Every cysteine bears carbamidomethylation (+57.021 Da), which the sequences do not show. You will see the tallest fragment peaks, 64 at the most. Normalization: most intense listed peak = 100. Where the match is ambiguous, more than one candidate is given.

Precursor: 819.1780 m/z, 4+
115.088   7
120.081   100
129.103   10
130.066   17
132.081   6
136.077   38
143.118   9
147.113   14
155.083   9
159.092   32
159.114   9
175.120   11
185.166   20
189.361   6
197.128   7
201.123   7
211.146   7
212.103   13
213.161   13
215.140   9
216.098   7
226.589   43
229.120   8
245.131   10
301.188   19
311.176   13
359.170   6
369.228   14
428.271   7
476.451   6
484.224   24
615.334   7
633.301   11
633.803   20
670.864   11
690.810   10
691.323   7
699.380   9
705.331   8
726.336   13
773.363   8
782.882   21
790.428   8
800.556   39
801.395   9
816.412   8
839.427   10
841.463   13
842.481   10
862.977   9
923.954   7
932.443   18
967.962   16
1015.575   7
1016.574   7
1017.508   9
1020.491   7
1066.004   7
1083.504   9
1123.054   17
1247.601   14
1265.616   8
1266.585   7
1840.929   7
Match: VLEINLVTFPNVADAILAN(+0.98)GMFSHYDRPR
Probability: 0.80
What each peak is:
115.088   7 (?)
120.081   100 (immonium F)
129.103   10 (?)
130.066   17 (?)
132.081   6 (?)
136.077   38 (immonium Y)
143.118   9 (?)
147.113   14 (?)
155.083   9 (?)
159.092   32 (?)
159.114   9 (?)
175.120   11 (y1)
185.166   20 (a2)
189.361   6 (?)
197.128   7 (?)
201.123   7 (?)
211.146   7 (?)
212.103   13 (?)
213.161   13 (b2)
215.140   9 (?)
216.098   7 (?)
226.589   43 (?)
229.120   8 (?)
245.131   10 (?)
301.188   19 (?)
311.176   13 (internal PNV)
359.170   6 (?)
369.228   14 (?)
428.271   7 (y3)
476.451   6 (?)
484.224   24 (?)
615.334   7 (?)
633.301   11 (y10^2)
633.803   20 (?)
670.864   11 (?)
690.810   10 (y11^2)
691.323   7 (?)
699.380   9 (?)
705.331   8 (?)
726.336   13 (y12^2)
773.363   8 (?)
782.882   21 (y13^2)
790.428   8 (?)
800.556   39 (?)
801.395   9 (?)
816.412   8 (?)
839.427   10 (y14^2)
841.463   13 (?)
842.481   10 (?)
862.977   9 (?)
923.954   7 (y16-NH3^2)
932.443   18 (y16^2)
967.962   16 (y17^2)
1015.575   7 (?)
1016.574   7 (?)
1017.508   9 (y18^2)
1020.491   7 (?)
1066.004   7 (y19-NH3^2)
1083.504   9 (?)
1123.054   17 (y20^2)
1247.601   14 (y10-H2O)
1265.616   8 (y10)
1266.585   7 (?)
1840.929   7 (?)

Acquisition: The biological source of the sample is Arabidopsis thaliana. The sample: strain: Col-0; genotype: wild type; treatment: 15N metabolic labelling. Digested with trypsin. Instrument: Orbitrap Exploris 240 (fragmentation by HCD).